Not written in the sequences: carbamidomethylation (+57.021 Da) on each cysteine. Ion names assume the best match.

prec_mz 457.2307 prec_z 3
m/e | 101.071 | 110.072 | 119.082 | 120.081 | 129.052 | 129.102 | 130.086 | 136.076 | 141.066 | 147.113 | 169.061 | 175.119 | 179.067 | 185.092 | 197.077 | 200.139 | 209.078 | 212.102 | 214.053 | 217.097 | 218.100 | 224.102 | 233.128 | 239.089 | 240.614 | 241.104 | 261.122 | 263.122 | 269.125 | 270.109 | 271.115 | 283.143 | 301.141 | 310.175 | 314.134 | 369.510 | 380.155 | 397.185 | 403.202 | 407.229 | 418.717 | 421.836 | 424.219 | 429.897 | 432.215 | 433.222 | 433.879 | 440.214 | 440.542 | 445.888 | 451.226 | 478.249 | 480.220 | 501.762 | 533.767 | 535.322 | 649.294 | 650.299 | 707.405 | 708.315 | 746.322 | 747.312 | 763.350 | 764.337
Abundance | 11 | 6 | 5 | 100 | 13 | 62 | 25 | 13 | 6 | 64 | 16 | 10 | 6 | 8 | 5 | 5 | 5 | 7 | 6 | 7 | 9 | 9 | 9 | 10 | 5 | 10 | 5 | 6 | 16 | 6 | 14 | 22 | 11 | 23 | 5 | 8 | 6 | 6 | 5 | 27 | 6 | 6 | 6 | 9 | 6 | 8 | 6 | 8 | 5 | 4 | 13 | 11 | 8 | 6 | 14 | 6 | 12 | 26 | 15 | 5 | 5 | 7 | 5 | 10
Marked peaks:
| m/z | ion |
|---|---|
| 101.071 | a(1) |
| 129.102 | y(1)-H2O |
| 130.086 | y(1)-NH3 |
| 136.076 | immonium Y |
| 147.113 | y(1) |
| 169.061 | b(2)-NH3 |
| 269.125 | b(3)-H2O |
| 270.109 | b(3)-NH3 |
| 310.175 | y(2) |
| 397.185 | b(4)-H2O |
| 407.229 | y(3) |
| 418.717 | y(7)-H2O 2+ |
| 451.226 | precursor-H2O 3+ |
| 478.249 | y(8) 2+ |
| 533.767 | y(9)-NH3 2+ |
| 535.322 | y(4) |
| 707.405 | y(6) |
| 746.322 | b(7)-H2O |
Best candidate: QGTQTM(+15.99)TAKPYK (99%)
Mods: oxidation on M6
Calculated mass: 1368.6708 Da
Intensity explained: 43%
Bonds covered: 6 of 11
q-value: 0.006
Protein's organism: Salmo salar

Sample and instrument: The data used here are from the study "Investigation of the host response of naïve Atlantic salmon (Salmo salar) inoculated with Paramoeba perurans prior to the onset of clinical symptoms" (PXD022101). Source species: Salmo salar. Sample details: material: blood serum. For digestion, trypsin was used. Fragmentation: HCD; instrument: Q Exactive.